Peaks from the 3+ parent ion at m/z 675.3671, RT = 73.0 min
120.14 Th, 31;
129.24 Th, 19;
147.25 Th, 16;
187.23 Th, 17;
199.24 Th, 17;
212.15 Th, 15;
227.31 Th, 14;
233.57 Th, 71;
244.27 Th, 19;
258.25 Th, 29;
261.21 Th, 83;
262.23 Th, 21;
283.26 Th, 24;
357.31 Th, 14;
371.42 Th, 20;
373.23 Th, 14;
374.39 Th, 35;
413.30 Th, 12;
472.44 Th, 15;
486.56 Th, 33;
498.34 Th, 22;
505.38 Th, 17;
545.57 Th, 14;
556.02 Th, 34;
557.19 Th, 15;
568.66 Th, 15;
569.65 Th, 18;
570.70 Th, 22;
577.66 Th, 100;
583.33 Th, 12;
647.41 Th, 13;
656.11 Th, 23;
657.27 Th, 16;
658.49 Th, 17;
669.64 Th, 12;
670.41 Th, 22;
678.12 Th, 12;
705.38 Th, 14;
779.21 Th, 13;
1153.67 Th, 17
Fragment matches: 120.14 F immonium; 129.24 y1-H2O; 147.25 y1; 212.15 y3++; 261.21 b2; 374.39 b3; 577.66 y9++; 1153.67 y9
Peptide: FLIPNASQPESK(+43.01)VFYLK
Match confidence: 0.85
Calculated monoisotopic mass: 2023.0779 Da
Mass error: +0.8 ppm
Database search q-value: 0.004
Residues whose order the peaks leave open: F1-L2, P4-Q8, P9-F14, Y15-L16

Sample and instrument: The study covers Homo sapiens and Mus musculus. Experimental condition: genotype: Abca4-/-Rdh8-/- double knockout; material: retina. Enzyme: trypsin. Measured on Orbitrap Fusion Lumos (HCD). Fragments were measured at unit resolution, so match them within 0.5 m/z.